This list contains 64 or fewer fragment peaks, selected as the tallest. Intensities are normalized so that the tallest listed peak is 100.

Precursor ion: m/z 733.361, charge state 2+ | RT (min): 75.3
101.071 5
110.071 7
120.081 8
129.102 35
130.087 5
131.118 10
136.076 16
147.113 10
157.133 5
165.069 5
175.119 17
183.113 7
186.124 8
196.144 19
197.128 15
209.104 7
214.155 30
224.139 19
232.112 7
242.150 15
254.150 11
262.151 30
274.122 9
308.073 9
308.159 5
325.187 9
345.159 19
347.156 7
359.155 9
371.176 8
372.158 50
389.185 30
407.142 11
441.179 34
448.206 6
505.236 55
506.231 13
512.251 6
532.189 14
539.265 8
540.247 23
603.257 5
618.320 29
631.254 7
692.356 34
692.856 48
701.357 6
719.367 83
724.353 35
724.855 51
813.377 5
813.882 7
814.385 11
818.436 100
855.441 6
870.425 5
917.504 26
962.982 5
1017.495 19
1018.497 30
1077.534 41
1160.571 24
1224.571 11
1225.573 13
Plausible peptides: {"QLM[+15.9949]C[+57.0215]VVTLGGESR": 0.99}
Mods: oxidation on M3 and carbamidomethylation on C4 | Elemental formula: C59H104N18O21S2 | Calculated mass: 1464.7065 Da | Share of listed intensity explained: 63% | Bonds covered: 10 of 12 | Species: Mus musculus | Order not shown by the fragments: Q1-L2, G10-E11
Matched peaks: 101.07 a1, 175.12 y1, 214.16 a2, 224.14 b2-18, 242.15 b2, 262.15 y2, 308.07 internal M[+15.9949]C[+57.0215], 325.19 b3-64, 371.18 b3-18, 372.16 b3-17, 389.19 b3, 407.14 internal M[+15.9949]C[+57.0215]V, 505.24 y5, 532.19 b4-17, 539.27 y10^2, 618.32 y6, 631.25 b5-17, 701.36 y7-18, 719.37 y7, 724.35 precursor-18^2, 724.86 precursor-18^2 isotope, 818.44 y8, 917.50 y9, 1018.50 b9, 1077.53 y10, 1160.57 y11-64, 1224.57 y11, 1225.57 y11 isotope

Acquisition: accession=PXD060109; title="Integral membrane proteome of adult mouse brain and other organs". This one is from Mus musculus. Conditions of this sample: genotype: wild type; material: forebrain; extract: integral membrane fraction (carbonate-extracted); time: adult. Digestion: trypsin.